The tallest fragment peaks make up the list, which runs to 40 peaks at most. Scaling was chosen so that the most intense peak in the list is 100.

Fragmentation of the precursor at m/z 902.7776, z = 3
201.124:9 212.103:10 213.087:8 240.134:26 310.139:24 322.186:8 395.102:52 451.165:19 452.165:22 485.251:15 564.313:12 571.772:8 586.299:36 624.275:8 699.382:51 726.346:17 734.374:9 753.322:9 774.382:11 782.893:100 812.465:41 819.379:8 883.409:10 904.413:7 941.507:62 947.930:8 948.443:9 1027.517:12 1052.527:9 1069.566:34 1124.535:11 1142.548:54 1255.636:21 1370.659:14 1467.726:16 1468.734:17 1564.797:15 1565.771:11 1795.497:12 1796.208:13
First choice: [-17.0265]-QKPNLGKYDDPPDWQEILTYFR
Chance of being right: 99%
Lower-ranked matches: -
Calculated mass: 2705.3126 Da | Matched intensity: 82%
Ions assigned:
int(PN): 212.103
int(DP): 213.087
b2: 240.134
int(DPP): 310.139
y2: 322.186
y3: 485.251
b5: 564.313
b10++: 571.772
y4: 586.299
int(PPDWQ): 624.275
y5: 699.382
b13++: 726.346
y11++: 734.374
int(PPDWQE): 753.322
y12-NH3++: 774.382
y12++: 782.893
y6: 812.465
b14++: 819.379
b15++: 883.409
y7: 941.507
b16++: 947.930
b9: 1027.517
y8-NH3: 1052.527
y8: 1069.566
b10-H2O: 1124.535
b10: 1142.548
y9: 1255.636
y10: 1370.659
y11: 1467.726
y11 isotope: 1468.734
y12: 1564.797

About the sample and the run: Sample organism: Homo sapiens. Experimental condition: strain: HEK293; material: cell lysate; extract: GFP-Trap affinity pull-down. Digestion enzyme: trypsin. Fragmentation was carried out by HCD, with Q Exactive HF-X as the instrument.